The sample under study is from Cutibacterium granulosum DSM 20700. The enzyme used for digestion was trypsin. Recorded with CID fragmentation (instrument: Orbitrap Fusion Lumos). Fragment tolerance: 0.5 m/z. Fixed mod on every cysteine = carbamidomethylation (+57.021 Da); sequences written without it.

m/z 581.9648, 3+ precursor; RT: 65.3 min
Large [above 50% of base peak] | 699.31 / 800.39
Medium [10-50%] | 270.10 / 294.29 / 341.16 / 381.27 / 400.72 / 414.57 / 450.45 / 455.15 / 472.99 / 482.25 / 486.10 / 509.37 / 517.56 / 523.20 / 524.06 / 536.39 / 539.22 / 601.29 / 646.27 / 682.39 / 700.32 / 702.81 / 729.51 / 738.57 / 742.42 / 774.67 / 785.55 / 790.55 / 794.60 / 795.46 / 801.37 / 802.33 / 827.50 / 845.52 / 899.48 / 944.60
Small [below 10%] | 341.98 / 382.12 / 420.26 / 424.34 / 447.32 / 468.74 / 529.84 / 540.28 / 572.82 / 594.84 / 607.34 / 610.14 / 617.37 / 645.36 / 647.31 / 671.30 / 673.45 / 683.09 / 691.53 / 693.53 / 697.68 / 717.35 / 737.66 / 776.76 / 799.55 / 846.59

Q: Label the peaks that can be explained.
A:
294.29	y2
381.27	y3
482.25	y4
539.22	y5
699.31	y6
800.39	y7
899.48	y8
450.45	y8^2
486.10	y9^2
536.39	y10^2
610.14	y11^2
794.60	y15^2
341.16	b4
455.15	b5
673.45	b7
845.52	b9
944.60	b10
472.99	b10^2
799.55	b16^2
270.10	b3 or y5^2
645.36	y12^2 or a7
682.39	b14^2 or y6-17
382.12	y3 M+1
540.28	y5 M+1
700.32	y6 M+1
801.37	y7 M+1
846.59	b9 M+1

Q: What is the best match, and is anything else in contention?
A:
1. GVLANAFTAVTCGTSFK | high, 99%

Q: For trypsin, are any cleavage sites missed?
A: There are none.

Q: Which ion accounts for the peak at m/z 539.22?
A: At m/z 539.22: y5, corresponding to the last 5 residues (GTSFK), charge 1+.

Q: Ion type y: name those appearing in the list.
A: y2, y3, y4, y5, y6, y7, y8, y9, y10, y11 and y15.